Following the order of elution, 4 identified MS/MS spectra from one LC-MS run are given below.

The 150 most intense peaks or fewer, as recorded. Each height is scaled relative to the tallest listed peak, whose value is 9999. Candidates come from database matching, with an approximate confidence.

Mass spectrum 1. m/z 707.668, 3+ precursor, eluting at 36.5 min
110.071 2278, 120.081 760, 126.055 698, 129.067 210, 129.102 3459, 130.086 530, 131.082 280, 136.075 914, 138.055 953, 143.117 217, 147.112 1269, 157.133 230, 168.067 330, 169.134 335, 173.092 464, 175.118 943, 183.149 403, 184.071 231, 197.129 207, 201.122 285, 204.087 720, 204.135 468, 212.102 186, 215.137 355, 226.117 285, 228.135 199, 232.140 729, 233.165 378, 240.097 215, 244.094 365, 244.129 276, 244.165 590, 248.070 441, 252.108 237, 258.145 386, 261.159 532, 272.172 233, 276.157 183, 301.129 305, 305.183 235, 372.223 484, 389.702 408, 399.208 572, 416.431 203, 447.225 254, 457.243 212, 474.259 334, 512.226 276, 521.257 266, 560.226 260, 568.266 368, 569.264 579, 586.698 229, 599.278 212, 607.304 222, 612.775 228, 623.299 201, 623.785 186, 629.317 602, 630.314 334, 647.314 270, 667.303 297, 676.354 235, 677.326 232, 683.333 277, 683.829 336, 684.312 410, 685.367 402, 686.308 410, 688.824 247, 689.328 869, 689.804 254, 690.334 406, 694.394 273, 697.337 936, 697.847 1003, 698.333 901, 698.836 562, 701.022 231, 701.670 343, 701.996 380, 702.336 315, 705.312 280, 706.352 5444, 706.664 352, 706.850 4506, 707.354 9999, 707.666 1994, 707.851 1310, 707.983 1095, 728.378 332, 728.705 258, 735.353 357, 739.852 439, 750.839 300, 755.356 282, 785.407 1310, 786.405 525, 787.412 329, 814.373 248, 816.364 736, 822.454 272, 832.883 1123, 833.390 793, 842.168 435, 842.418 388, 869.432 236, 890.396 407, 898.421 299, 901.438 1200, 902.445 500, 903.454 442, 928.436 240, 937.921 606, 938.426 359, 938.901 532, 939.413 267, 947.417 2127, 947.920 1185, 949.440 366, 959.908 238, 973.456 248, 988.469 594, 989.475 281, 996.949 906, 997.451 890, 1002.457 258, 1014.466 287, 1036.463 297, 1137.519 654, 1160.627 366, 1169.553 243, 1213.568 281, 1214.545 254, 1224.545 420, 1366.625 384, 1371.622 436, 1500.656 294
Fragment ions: 175.118 [y1 +R], 232.140 [y2 +G], 389.702 [y6^2], 739.852 [y11^2], 832.883 [y13^2 +GE], 890.396 [y14^2 +D], 947.417 [y15^2 +N], 996.949 [y16^2 +V], 457.243 [b4], 938.901 [y15-NH3^2], 701.670 [precursor-H2O^3], 707.666 [precursor^3], 110.071 [H immonium], 120.081 [F immonium], 136.075 [Y immonium], 833.390 [y13^2 M+1], 947.920 [y15^2 M+1], 997.451 [y16^2 M+1]
Sequences that fit:
#1 KVNDGEWYHVDFQRDGR | near certain
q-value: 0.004 | Measured neutral mass: 2119.982 Da | Order not shown by the fragments: G5-E6, W7-D11, F12-D15

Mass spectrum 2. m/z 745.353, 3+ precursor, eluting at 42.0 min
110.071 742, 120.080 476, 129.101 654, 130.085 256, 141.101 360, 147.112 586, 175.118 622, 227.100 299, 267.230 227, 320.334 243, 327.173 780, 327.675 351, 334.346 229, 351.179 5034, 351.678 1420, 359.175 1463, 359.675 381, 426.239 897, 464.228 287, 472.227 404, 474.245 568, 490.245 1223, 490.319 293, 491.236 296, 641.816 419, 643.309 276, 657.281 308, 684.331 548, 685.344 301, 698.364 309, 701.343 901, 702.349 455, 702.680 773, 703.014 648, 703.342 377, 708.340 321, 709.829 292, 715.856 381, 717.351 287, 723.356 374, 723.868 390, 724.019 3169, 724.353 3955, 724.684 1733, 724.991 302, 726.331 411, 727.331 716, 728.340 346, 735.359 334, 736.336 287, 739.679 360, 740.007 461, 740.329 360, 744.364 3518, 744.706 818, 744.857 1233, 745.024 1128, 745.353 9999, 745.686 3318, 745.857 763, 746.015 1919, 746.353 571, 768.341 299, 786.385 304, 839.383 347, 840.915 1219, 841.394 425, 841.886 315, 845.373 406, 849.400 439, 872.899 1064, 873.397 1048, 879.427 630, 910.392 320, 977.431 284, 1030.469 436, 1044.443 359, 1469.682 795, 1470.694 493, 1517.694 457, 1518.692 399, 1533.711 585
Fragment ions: 175.118 [y1 +R], 490.245 [y4 +PAM[Oxidation]], 1533.711 [y13], 701.343 [b6], 351.179 [b6^2], 464.228 [b8^2 +PE], 641.816 [b11^2 +VQQ], 698.364 [b12^2 +I], 872.899 [b15^2 +M[Oxidation]SD], 1030.469 [b18^2 +PAM[Oxidation]], 709.829 [y12-H2O^2], 684.331 [b6-NH3], 724.019 [precursor-CH4SO^3], 739.679 [precursor-NH3^3], 745.353 [precursor^3], 351.678 [b6^2 M+1], 702.349 [b6 M+1], 724.353 [precursor-CH4SO^3 M+1], 724.684 [precursor-CH4SO^3 M+2], 740.007 [precursor-NH3^3 M+1], 745.686 [precursor^3 M+1], 746.015 [precursor^3 M+2], 746.353 [precursor^3 M+3], 873.397 [b15^2 M+1]
Sequences that fit:
#1 RRAMADPEVQQIM[Oxidation]SDPAM[Oxidation]R | very likely
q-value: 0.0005 | Measured neutral mass: 2233.037 Da | Order not shown by the fragments: R1-D6, P7-E8, V9-Q11, M13-D15, P16-M18

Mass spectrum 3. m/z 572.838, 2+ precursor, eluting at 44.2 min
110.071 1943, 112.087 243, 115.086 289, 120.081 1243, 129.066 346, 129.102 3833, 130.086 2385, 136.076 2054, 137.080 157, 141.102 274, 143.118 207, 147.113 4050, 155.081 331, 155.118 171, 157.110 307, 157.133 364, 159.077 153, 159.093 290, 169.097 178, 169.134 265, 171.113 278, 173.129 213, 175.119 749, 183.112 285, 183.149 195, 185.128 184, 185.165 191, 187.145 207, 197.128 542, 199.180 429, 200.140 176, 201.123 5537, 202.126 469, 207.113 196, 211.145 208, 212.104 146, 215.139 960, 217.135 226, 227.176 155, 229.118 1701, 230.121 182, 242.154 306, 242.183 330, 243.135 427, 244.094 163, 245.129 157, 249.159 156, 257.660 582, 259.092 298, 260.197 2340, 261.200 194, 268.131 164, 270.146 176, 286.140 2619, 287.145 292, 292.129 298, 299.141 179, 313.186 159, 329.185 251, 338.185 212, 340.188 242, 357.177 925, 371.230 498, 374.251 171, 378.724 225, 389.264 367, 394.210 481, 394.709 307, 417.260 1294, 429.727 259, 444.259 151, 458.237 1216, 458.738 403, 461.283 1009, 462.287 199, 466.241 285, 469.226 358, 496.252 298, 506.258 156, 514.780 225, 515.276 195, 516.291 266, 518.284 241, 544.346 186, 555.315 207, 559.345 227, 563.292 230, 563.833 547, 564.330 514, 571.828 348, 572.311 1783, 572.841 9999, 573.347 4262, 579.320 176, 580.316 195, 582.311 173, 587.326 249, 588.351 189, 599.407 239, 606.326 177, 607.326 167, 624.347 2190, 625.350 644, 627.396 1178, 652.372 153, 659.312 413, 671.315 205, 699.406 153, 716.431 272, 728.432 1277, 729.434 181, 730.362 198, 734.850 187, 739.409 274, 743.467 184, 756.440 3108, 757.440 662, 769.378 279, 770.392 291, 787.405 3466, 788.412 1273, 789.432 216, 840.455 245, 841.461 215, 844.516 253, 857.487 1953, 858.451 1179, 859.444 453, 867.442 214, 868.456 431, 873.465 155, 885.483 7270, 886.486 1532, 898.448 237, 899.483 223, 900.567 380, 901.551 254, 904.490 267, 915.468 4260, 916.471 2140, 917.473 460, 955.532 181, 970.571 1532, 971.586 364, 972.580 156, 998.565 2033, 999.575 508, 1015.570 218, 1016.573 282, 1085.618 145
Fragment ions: 147.113 [y1 +K], 260.197 [y2 +L], 518.284 [y4 +EE], 417.260 [b3 +RFI], 257.660 [b4^2 +P], 627.396 [b5 +L], 756.440 [b6 +E], 378.724 [b6^2], 885.483 [b7 +E], 998.565 [b8 +L], 129.102 [y1-H2O], 130.086 [y1-NH3], 371.230 [y3-H2O], 739.409 [b6-NH3], 868.456 [b7-NH3], 389.264 [a3], 857.487 [a7], 970.571 [a8], 563.833 [precursor-H2O^2], 572.841 [precursor^2], 340.188 [int(PLE)], 469.226 [int(PLEE)], 582.311 [int(PLEEL)], 112.087 [R-NH3 immonium], 120.081 [F immonium], 261.200 [y2 M+1], 564.330 [precursor-H2O^2 M+1], 573.347 [precursor^2 M+1], 757.440 [b6 M+1], 886.486 [b7 M+1], 999.575 [b8 M+1]
Sequences that fit:
#1 RFIPLEELK | near certain
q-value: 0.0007 | Measured neutral mass: 1143.661 Da | Order not shown by the fragments: R1-I3

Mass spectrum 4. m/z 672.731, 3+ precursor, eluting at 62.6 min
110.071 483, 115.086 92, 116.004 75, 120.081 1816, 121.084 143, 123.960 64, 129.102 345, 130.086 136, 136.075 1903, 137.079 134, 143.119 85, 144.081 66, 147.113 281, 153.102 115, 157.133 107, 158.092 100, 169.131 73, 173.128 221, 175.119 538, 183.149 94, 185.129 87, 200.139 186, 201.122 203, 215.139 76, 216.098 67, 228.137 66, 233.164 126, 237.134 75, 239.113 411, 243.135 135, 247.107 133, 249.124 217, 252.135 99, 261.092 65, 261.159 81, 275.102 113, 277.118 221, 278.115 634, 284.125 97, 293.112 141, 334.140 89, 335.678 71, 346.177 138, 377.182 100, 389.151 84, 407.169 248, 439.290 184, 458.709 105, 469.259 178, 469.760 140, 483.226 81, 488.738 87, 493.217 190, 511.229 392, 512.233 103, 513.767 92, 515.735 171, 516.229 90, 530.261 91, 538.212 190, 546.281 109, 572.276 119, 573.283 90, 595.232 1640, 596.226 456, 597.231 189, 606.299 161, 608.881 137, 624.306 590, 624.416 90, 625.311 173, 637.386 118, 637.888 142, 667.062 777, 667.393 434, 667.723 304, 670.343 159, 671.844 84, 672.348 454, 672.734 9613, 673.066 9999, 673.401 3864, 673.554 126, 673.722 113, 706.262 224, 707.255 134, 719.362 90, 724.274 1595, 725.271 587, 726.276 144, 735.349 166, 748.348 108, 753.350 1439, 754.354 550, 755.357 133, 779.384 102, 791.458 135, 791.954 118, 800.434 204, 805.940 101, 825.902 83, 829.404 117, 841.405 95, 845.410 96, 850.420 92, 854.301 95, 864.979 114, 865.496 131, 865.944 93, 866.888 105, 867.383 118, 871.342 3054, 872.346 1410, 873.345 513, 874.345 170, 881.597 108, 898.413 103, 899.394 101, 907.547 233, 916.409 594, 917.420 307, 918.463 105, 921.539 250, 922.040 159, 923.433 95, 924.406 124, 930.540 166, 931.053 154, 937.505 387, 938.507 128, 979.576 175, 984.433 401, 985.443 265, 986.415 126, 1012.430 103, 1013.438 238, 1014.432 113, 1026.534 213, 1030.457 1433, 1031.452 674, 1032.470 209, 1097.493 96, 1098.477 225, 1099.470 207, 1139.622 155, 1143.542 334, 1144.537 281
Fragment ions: 175.119 [y1 +R], 800.434 [y7], 1026.534 [y9 +PE], 513.767 [y9^2], 1139.622 [y10 +L], 930.540 [y16^2], 624.416 [b5], 439.290 [b7^2 +PR], 608.881 [b10^2 +LPE], 637.386 [b11^2 +G], 791.458 [b14^2 +PPN], 864.979 [b15^2 +F], 921.539 [b16^2 +L], 158.092 [y1-NH3], 865.496 [y15-NH3^2], 667.062 [precursor-NH3^3], 672.734 [precursor^3], 120.081 [F immonium], 121.084 [F immonium M+1], 637.888 [b11^2 M+1], 667.393 [precursor-NH3^3 M+1], 667.723 [precursor-NH3^3 M+2], 673.066 [precursor^3 M+1], 673.401 [precursor^3 M+2], 791.954 [b14^2 M+1], 922.040 [b16^2 M+1]
Sequences that fit:
#1 RLIQIPRLPEGPPNFLR | near certain
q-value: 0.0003 | Measured neutral mass: 2015.171 Da | Order not shown by the fragments: L2-I5, P6-R7, P9-E10, P12-N14

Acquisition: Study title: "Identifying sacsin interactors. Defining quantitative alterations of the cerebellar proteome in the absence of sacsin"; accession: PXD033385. The study's record names Homo sapiens and Mus musculus. The study asks what sacsin, the protein lost in the neurodegenerative ataxia ARSACS, does in neurons. Endogenous sacsin was immunoprecipitated from SH-SY5Y cells differentiated into neurons, with SACS knockout cells as the negative control, to find its interactors. Label-free proteomics compared cerebella of 5-month-old Sacs knockout and wild-type mice (3 each, each injected twice). Sample conditions: strain: C57BL/6; material: cerebellum; genotype: wild type; extract: whole tissue lysate (8 M urea); method: Orbitrap Exploris 480. Proteolytic enzyme: trypsin. These are HCD spectra.